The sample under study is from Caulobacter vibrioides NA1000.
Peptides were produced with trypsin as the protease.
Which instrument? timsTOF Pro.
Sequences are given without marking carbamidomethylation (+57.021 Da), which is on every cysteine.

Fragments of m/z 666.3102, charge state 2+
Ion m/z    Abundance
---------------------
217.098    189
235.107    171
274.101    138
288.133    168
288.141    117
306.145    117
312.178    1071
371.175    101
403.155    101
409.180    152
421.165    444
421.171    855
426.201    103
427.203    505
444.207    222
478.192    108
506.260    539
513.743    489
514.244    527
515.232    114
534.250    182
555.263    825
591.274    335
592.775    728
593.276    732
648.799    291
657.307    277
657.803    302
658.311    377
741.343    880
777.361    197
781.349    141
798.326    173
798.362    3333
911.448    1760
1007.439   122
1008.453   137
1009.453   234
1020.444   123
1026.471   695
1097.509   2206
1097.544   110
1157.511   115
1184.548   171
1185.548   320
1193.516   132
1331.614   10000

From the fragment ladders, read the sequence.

Precursor (2+) at m/z 666.3102: neutral mass 1330.606 Da.

y ladder as read from the C-terminus, with water plus a proton (19.018) as the base:
y2 312.178: +293.160 = a gap consistent with H + R
y3 427.203: +115.025 = D
y4 555.263: +128.060 = Q
y5 741.343: +186.080 = W
y6 798.362: +57.019 = G
y7 911.448: +113.086 = L/I
y8 1026.471: +115.023 = D
y9 1097.509: +71.038 = A
y10 1184.548: +87.039 = S
MH+ minus the last y ion: 147.07 = F

b series read N-terminus first; origin at a proton (1.007):
b2 235.107: +234.100 = a gap consistent with A + Y, or F + S, or H + P
b3 306.145: +71.038 = A
b4 421.171: +115.026 = D
b5 534.250: +113.079 = L/I
b6 591.274: +57.024 = G
b7 777.361: +186.087 = W
b9 1020.444: +243.083 = a gap consistent with D + Q, or E + N, or G + W
b10 1157.511: +137.067 = H
End of the b ladder to MH+ - H2O: 156.09 = R

Match: FSADLGWQDHR, calculated mass 1330.605 Da. Caveat: nothing in these steps tells L from I.

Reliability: high
Fragment ions:
  217.098 b2-H2O
  235.107 b2
  274.101 int SAD
  288.133 b3-H2O
  306.145 b3
  312.178 y2
  371.175 y5++
  403.155 b4-H2O
  421.171 b4
  427.203 y3
  506.260 a5
  513.743 y8++
  514.244 y8++ 13C
  534.250 b5
  555.263 y4
  591.274 b6
  592.775 y10++
  593.276 y10++ 13C
  657.307 precursor-H2O++
  657.803 precursor-NH3++
  741.343 y5
  777.361 b7
  781.349 y6-NH3
  798.362 y6
  911.448 y7
  1008.453 y8-H2O
  1009.453 y8-NH3
  1020.444 b9
  1026.471 y8
  1097.509 y9
  1157.511 b10
  1184.548 y10
  1331.614 precursor